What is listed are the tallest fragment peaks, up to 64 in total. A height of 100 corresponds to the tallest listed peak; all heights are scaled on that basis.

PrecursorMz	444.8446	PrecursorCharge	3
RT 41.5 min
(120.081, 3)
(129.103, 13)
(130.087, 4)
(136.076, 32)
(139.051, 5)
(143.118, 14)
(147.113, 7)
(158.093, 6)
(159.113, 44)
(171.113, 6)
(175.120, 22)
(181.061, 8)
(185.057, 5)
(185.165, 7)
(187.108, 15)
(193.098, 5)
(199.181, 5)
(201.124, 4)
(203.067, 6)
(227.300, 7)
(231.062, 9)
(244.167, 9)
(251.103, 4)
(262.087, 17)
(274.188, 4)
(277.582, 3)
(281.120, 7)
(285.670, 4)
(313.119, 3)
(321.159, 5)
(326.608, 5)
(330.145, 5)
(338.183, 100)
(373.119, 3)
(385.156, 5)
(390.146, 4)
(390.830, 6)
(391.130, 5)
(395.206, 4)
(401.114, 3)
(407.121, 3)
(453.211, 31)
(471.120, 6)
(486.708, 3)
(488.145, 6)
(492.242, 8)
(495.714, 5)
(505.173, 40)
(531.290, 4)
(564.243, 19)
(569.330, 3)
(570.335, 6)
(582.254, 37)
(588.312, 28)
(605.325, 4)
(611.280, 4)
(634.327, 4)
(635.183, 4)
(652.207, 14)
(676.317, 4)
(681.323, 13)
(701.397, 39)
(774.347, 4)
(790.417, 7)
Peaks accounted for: 175.120 = y1, 338.183 = y2, 453.211 = y3, 582.254 = y4, 681.323 = y5, 262.087 = b2, 390.146 = b3, 505.173 = b4, 652.207 = b5, 158.093 = y1-NH3, 321.159 = y2-NH3, 564.243 = y4-H2O, 373.119 = b3-NH3, 488.145 = b4-NH3, 635.183 = b5-NH3, 391.130 = internal M(+15.99)QD, 136.076 = Y immonium
Best match: NM(+15.99)QDM(+15.99)VEDYR
Probability: 0.99
Modifications: oxidation on M2 and oxidation on M5
Elemental formula: C52H81N15O22S2
Monoisotopic mass: 1331.5122 Da
Bond coverage: 8 of 9
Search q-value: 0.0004
Order not fixed by the main ion series: N1-M2

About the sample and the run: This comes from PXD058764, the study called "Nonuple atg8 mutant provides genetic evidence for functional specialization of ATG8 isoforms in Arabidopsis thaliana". The sample was sourced from Arabidopsis thaliana. Protease: trypsin. These are HCD spectra acquired on Orbitrap Exploris 480.